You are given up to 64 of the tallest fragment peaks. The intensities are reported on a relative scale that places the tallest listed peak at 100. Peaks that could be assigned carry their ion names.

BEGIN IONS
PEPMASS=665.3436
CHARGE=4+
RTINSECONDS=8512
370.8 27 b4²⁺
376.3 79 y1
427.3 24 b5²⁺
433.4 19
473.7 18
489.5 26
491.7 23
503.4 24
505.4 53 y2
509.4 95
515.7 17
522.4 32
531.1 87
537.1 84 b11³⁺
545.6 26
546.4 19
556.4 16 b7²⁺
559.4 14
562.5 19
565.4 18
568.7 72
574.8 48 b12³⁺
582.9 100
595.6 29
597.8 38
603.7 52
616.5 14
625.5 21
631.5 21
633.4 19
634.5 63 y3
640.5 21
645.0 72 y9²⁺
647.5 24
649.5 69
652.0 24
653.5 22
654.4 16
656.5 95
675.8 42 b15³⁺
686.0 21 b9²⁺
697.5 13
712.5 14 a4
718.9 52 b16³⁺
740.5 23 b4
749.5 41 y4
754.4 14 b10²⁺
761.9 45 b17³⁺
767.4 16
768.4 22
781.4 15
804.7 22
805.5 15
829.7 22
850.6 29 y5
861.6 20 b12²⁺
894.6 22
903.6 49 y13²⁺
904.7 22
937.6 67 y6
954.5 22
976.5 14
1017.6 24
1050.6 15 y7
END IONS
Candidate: [+229.1629]-LLM[+15.9949]HLEEMQHTISTDEEK[+229.1629]
Assignment confidence: 0.99
Molecular formula: C108[13C]8H190N26[15N]2O38S2
Mass error: +0.2 ppm
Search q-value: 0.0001
Protein match: Rho guanine nucleotide exchange factor 1 (ARHGEF1, Q92888)
Position in protein: 197-214
Taxon: Homo sapiens
Residues the ladder does not order: L1-H4, M8-Q9

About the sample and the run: Species of origin: Homo sapiens. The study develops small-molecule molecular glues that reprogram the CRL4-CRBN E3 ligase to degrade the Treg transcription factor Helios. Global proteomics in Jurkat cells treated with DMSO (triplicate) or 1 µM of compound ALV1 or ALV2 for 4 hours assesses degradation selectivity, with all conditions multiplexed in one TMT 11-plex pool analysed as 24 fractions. Sample details: run type: fraction series; strain: Jurkat; material: cells; health: T-cell acute lymphoblastic leukemia cell line; time: 4 hours; tmt channels: vehicle (DMSO) x3, ALV1 1 µM, ALV2 1 µM; fraction: 12. Cleaved with trypsin. Peptides were fragmented with CID and the spectra were recorded on Orbitrap Fusion Lumos. MS2 resolution: low (0.5 m/z tolerance).